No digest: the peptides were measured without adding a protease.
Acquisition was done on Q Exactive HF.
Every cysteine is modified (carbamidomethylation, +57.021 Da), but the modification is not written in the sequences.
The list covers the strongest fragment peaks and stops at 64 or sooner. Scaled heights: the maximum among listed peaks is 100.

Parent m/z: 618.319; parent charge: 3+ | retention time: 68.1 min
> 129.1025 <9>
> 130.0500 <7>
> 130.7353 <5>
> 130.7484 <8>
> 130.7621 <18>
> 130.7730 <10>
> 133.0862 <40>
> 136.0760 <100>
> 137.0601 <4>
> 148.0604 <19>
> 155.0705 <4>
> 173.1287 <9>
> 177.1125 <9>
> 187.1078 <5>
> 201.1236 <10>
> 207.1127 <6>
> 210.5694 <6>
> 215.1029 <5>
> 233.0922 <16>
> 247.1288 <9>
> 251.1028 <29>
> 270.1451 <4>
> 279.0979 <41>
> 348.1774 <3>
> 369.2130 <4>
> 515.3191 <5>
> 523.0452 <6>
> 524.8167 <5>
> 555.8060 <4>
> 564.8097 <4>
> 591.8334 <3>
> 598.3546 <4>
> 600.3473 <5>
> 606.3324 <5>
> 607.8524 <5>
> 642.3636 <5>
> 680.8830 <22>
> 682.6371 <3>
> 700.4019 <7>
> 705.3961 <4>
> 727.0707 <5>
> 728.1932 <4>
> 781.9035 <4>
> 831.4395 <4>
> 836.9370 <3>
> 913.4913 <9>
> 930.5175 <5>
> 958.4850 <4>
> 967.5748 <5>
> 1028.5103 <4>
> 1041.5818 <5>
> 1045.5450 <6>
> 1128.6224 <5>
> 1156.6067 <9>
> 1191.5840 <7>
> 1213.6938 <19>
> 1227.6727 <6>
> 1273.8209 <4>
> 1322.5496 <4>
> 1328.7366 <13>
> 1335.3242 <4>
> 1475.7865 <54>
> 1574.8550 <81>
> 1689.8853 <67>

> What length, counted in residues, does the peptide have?
16 residues long.

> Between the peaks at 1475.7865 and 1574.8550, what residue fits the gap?
The separation is 99.0685, consistent with valine (V) at residue mass 99.0684.

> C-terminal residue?
Glutamate, E.

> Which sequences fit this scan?
YDVDFPRNLAKSVTVE
Chance of being right: 0.99

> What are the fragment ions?
- y1-H2O, 130.05
- Y immonium, 136.08
- y1, 148.06
- int. VT-CO, 173.13
- int. SV, 187.11
- int. VT, 201.12
- int. DV, 215.10
- y2, 247.13
- a2, 251.10
- b2, 279.10
- y3, 348.18
- y12^2, 680.88
- y15-NH3^2, 836.94
- b10, 1191.58
- y11, 1213.69
- y13, 1475.79
- y14, 1574.86
- y15, 1689.89

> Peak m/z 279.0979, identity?
Ion b2 is the peak at m/z 279.0979: the first 2 residues (YD), charge 1+.

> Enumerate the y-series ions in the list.
y1, y2, y3, y11, y12, y13, y14 and y15.

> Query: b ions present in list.
b2 and b10.

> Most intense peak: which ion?
That peak, m/z 136.0760, is Y immonium: the immonium ion of tyrosine.